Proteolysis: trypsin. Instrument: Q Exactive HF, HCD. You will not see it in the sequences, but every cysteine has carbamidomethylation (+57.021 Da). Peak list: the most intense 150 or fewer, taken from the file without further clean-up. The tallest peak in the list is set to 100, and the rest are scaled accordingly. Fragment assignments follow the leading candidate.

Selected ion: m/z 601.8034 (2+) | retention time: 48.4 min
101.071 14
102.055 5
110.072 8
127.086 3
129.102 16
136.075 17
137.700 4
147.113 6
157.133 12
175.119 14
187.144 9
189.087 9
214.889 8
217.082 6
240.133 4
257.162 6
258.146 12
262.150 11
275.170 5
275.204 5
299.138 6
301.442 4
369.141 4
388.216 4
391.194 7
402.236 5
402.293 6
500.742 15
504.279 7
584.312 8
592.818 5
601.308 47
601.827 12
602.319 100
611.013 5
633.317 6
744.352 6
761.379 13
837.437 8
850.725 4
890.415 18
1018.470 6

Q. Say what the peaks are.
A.
mz,ion
101.071,Imm-Q
102.055,Imm-E
157.133,a2
175.119,y1
262.150,y2
391.194,y3
500.742,y8-H2O^2+
504.279,y4
633.317,y5
744.352,y6-NH3
761.379,y6
890.415,y7
1018.470,y8

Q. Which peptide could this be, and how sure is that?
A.
1. ALQEQEIESR (prob. 99%)